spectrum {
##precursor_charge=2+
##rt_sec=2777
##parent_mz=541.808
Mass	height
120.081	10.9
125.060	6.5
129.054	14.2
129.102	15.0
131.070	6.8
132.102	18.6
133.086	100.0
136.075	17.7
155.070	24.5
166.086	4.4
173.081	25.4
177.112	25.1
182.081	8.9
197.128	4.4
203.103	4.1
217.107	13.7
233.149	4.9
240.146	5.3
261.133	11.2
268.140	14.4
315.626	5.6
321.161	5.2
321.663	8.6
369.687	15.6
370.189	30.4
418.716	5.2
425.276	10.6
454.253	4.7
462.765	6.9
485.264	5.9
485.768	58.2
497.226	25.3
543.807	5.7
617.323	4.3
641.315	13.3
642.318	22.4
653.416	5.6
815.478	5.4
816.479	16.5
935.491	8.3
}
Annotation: 132.102: y1+ +L | 425.276: y4+ +PPV | 815.478: y7+ +YAR | 268.140: b2+ +[-17.0265]-QR | 641.315: b5-NH3+ | 321.161: b5-NH3++ | 369.687: b6-NH3++ | 240.146: a2+ | 136.075: imm. Y
Likeliest peptide: [-17.0265]-QRYARPPVL
Posterior probability: 90%
Modified residues: cyclisation to pyroglutamate on the N-terminus; Formula: C50H79N15O12; Explained intensity: 18%; Measured neutral mass: 1081.601 Da; Residues the ladder does not order: Q1-R2, Y3-R5, P6-V8

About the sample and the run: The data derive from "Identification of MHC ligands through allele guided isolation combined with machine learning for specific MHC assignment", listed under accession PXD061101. Source species: Homo sapiens. Sample conditions: strain: LP-1; material: cell line MHC class I immunopeptides; extract: 20% acetonitrile C18 elution. Digestion enzyme: none used. Spectra were recorded on Q Exactive using HCD fragmentation.